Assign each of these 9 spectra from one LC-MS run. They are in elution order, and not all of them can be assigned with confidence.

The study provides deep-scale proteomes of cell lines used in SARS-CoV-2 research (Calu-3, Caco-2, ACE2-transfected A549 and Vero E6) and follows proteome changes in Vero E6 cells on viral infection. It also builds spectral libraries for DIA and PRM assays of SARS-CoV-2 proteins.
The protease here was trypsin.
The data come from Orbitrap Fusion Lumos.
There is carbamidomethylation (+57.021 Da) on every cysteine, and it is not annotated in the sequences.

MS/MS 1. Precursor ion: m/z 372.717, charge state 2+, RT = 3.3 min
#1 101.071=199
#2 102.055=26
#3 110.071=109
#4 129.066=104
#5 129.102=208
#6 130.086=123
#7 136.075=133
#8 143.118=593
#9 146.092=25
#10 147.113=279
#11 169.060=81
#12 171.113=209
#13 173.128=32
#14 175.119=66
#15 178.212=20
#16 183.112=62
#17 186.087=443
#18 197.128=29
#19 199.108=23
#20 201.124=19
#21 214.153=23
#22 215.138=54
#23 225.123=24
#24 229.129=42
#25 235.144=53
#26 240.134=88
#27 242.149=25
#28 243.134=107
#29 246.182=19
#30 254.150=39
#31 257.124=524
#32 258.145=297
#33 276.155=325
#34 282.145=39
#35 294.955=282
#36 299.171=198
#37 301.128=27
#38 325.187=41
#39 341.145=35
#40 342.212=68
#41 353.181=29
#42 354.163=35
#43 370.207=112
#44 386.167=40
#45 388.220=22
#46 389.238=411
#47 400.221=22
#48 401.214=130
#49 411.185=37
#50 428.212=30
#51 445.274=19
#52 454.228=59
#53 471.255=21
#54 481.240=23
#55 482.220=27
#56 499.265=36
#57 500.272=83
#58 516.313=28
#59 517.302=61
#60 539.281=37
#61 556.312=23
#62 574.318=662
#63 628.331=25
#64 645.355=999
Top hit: VAGQLEK (98%)
Modifications: none
Backbone bonds with an ion: 6 of 6
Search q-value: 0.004
Fragment ions: 101.071 = imm(Q); 102.055 = imm(E); 129.066 = internal AG; 129.102 = y1-H2O+; 130.086 = y1-NH3+; 143.118 = a2+; 147.113 = y1+; 171.113 = b2+; 186.087 = internal GQ; 214.153 = internal QL-CO; 215.138 = internal LE-CO; 225.123 = internal LE-H2O; 242.149 = internal QL; 243.134 = internal LE; 257.124 = internal AGQ; 258.145 = y2-H2O+; 276.155 = y2+; 299.171 = internal GQL; 370.207 = internal AGQL; 389.238 = y3+; 428.212 = internal GQLE; 500.272 = y4-NH3+; 517.302 = y4+; 556.312 = y5-H2O+; 574.318 = y5+; 628.331 = y6-NH3+; 645.355 = y6+

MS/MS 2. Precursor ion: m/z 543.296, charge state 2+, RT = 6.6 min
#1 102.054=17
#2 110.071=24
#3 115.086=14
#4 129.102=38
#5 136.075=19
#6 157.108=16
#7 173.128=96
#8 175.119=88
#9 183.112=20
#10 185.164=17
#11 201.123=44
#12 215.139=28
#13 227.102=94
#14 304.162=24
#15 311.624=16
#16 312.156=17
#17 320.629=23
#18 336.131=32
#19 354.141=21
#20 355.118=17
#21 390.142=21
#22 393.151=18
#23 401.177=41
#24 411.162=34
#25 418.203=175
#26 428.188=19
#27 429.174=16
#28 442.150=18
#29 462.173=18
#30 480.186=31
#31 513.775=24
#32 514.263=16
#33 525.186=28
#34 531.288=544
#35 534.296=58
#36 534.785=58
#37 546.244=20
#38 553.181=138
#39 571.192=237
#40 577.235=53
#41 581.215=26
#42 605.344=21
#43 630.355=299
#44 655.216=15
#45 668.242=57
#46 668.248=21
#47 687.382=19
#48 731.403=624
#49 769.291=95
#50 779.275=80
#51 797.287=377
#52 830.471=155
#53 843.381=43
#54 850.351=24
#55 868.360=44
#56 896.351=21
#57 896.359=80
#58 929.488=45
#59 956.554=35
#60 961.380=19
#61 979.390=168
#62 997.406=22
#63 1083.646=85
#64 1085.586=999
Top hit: no reliable match
A peptide near this m/z would explain some peaks: ESHGCPEVTVINER [z=3] - 175.119 = y1+; 304.162 = y2+; 354.141 = b3+; 411.162 = b4+; 418.203 = y3+; 531.288 = y4+; 571.192 = b5+; 630.355 = y5+; 668.248 = b6+; 731.403 = y6+; 797.287 = b7+; 830.471 = y7+; 896.359 = b8+; 997.406 = b9+

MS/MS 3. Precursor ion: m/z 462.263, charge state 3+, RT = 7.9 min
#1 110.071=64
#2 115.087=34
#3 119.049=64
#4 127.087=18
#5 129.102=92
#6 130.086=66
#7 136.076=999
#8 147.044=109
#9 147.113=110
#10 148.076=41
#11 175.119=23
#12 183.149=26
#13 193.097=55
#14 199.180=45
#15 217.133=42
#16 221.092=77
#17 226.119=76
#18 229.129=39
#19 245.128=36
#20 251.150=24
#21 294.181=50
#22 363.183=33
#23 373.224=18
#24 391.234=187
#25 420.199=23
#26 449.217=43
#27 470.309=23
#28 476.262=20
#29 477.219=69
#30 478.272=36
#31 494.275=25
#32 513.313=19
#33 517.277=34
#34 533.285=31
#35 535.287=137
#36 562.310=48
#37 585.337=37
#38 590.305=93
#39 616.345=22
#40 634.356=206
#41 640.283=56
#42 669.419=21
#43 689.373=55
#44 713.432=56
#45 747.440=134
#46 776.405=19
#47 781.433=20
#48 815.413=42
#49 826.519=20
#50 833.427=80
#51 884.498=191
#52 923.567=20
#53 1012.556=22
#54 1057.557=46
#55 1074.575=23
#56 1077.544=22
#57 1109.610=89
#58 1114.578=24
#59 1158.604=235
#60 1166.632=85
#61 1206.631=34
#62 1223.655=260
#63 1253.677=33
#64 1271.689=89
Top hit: LLTCVERPQLR (85%) / anything else (15%)
Modifications: only the fixed ones
Backbone bonds with an ion: 6 of 10
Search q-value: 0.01
Fragment ions: 175.119 = y1+; 199.180 = a2+; 476.262 = b8-H2O++; 513.313 = y4+; 669.419 = y5+; 781.433 = y6-NH3+; 1057.557 = y8+; 1158.604 = y9+; 1253.677 = y10-H2O+; 1271.689 = y10+

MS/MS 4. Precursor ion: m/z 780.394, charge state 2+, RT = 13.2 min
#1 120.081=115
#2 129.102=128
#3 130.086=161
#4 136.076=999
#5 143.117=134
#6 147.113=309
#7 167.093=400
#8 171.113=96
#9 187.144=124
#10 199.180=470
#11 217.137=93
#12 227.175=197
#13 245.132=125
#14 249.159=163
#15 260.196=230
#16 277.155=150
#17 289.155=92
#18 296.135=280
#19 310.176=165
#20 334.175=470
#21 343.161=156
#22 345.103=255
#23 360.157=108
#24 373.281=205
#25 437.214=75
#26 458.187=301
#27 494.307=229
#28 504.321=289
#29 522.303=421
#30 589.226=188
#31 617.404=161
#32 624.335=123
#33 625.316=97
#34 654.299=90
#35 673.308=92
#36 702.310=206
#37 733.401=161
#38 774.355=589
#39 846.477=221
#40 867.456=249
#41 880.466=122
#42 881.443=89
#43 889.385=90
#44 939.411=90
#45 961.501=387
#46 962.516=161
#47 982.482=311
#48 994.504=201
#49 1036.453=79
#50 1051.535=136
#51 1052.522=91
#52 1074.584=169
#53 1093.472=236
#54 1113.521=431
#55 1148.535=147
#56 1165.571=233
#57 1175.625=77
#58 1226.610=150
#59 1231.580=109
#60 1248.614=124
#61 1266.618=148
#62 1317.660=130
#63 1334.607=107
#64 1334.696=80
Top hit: not identified

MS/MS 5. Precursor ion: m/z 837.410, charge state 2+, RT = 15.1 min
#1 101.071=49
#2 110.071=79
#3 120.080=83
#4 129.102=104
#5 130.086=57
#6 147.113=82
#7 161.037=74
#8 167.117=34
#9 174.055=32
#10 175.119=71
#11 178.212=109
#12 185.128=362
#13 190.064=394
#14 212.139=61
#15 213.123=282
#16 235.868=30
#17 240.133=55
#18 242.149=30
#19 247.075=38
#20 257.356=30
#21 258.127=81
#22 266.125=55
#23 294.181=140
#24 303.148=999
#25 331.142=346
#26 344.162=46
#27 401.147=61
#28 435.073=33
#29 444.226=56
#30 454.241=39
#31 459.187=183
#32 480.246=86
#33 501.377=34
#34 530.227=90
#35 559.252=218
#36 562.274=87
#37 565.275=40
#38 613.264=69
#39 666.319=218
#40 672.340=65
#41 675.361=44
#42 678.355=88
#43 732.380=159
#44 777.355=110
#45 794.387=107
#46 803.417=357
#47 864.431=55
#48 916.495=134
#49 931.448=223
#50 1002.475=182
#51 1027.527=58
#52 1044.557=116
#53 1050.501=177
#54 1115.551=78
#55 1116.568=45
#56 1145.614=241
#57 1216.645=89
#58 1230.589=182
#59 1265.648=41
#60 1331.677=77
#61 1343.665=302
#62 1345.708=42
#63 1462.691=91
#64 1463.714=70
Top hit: no confident match

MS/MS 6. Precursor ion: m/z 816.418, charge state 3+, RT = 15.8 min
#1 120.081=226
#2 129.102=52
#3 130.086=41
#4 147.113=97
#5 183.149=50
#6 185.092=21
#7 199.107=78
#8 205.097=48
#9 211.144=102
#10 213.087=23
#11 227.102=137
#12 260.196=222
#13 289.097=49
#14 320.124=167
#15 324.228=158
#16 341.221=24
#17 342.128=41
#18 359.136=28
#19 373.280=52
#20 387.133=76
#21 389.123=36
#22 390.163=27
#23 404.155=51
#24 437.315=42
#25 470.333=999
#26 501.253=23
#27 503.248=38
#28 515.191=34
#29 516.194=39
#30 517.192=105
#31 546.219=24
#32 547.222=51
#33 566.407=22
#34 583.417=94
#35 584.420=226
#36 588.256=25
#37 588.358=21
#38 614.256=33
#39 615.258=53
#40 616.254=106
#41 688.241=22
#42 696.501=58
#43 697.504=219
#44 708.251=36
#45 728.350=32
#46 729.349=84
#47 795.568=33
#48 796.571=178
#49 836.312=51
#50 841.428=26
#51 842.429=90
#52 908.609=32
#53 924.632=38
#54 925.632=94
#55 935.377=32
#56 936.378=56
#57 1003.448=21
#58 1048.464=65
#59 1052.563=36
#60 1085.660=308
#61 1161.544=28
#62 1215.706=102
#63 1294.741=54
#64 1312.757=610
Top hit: unidentified

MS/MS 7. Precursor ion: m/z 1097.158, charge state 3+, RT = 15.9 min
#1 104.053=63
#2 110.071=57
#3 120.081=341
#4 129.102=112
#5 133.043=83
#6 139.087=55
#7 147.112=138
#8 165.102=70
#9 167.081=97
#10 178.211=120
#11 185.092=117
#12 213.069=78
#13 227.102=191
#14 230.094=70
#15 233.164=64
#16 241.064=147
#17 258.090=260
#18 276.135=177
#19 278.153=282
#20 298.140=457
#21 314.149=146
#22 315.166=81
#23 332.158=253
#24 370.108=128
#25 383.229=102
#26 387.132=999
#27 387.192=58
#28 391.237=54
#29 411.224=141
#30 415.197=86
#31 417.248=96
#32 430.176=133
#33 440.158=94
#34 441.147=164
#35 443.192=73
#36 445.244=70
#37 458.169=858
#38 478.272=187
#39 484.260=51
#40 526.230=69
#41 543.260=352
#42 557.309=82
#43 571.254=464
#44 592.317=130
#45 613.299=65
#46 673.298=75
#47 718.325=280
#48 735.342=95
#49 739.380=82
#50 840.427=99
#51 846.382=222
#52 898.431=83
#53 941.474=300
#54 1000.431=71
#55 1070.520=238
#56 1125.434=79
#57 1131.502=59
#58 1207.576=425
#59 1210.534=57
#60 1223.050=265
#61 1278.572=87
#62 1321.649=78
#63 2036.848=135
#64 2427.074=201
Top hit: unknown

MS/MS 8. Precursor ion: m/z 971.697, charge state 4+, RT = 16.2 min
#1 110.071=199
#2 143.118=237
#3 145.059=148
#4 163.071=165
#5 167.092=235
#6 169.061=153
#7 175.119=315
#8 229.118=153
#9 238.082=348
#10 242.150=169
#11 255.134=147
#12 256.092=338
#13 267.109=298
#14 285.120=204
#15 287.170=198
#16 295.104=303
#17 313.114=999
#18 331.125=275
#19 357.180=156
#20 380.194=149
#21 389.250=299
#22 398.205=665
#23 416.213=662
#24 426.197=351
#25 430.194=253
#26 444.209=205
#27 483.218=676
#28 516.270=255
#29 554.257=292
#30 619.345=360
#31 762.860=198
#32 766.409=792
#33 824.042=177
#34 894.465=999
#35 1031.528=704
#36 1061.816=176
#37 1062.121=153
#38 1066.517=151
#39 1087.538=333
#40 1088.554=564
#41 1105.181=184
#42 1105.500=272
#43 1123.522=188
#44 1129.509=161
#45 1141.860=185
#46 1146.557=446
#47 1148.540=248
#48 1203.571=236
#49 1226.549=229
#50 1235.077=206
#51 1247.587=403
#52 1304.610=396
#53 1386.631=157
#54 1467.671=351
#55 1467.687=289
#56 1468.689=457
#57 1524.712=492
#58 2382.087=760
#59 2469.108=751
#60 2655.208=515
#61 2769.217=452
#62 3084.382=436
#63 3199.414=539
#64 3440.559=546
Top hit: no reliable match

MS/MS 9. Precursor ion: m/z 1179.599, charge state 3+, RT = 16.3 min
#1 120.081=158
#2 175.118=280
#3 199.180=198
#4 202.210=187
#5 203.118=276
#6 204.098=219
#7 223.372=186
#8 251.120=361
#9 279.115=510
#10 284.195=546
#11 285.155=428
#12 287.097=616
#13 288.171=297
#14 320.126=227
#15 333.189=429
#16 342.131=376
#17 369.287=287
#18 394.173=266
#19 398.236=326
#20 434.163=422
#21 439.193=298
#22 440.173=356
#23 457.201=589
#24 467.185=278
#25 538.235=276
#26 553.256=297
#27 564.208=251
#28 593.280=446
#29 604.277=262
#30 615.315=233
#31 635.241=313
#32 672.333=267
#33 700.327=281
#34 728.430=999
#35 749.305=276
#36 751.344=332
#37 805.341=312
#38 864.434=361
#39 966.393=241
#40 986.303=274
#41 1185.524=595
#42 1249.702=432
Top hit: unidentified